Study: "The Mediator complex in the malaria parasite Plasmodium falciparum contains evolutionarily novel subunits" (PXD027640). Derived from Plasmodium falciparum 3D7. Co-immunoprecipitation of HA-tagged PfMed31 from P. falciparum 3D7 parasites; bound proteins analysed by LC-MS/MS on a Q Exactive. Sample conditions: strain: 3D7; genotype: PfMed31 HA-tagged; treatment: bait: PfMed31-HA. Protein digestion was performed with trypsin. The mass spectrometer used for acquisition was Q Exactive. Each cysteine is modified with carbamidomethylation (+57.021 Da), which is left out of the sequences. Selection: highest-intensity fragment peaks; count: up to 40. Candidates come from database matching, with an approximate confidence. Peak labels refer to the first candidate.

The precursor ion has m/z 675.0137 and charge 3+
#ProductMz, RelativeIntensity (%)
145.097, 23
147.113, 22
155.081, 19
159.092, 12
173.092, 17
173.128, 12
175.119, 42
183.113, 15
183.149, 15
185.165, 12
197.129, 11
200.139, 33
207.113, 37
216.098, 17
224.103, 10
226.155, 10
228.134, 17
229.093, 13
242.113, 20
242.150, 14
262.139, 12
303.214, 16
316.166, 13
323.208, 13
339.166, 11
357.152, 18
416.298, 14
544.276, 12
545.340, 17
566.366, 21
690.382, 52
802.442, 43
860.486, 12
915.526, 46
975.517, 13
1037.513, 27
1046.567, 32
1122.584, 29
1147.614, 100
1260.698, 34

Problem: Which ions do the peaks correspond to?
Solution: y9 at 1147.61 | y7 at 915.53 | y6 at 802.44 | y1 at 175.12 | y10 at 1260.70 | y3-17^2+ at 200.14 | y8 at 1046.57 | a2 at 145.10 | b3-18 at 242.11 | b2-18 at 155.08 | internal NNQ at 357.15 | b2 at 173.09 | y4 at 545.34 | y2 at 303.21 | internal QI at 242.15 | y3 at 416.30 | internal NN at 229.09

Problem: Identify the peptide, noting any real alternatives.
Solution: ATSFNNQITMLQEEIKR (99%)

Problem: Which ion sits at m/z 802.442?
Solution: mz=802.442; ion=y6; description=the last 6 residues (QEEIKR), charge 1+

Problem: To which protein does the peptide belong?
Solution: U1 snRNP-associated protein, putative (PF3D7_1452700, Q8IKU9), residues 150 to 166.